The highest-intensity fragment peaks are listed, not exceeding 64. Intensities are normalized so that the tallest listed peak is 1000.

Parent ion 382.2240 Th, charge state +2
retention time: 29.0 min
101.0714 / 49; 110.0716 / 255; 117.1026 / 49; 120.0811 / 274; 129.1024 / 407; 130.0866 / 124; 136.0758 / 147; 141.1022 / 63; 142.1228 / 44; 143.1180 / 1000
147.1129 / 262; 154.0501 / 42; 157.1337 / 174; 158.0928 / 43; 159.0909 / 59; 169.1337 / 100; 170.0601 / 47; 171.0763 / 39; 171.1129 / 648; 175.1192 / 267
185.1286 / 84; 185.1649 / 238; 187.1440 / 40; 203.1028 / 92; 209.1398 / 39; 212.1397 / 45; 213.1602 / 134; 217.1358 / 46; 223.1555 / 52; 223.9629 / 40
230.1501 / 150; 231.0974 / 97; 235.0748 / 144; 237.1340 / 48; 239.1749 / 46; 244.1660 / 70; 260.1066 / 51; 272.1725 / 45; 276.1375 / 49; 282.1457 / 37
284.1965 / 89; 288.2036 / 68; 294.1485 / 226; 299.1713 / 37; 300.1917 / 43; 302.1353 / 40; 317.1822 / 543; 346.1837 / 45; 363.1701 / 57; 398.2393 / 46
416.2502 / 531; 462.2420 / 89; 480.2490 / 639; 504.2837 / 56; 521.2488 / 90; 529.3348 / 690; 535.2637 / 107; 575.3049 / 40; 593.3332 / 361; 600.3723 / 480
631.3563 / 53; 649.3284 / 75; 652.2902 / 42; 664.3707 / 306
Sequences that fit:
#1 VAIVSM(ox)K (0.98)
Error: +3.3 ppm
Explained intensity: 64%
Protein's organism: Homo sapiens
Observed mass: 762.433 Da
Fragment ions: [(129.10, "y1-H2O"), (130.09, "y1-NH3"), (143.12, "a2"), (147.11, "y1"), (171.11, "b2"), (230.15, "y2-CH4SO"), (276.14, "y2-H2O"), (284.20, "b3"), (294.15, "y2"), (300.19, "internal-IVS"), (317.18, "y3-CH4SO"), (363.17, "y3-H2O"), (416.25, "y4-CH4SO"), (462.24, "y4-H2O"), (480.25, "y4"), (529.33, "y5-CH4SO"), (593.33, "y5"), (600.37, "y6-CH4SO"), (664.37, "y6")]

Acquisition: The analysed material came from Homo sapiens. Digestion: trypsin. MS/MS on Q Exactive Plus, fragmentation by HCD.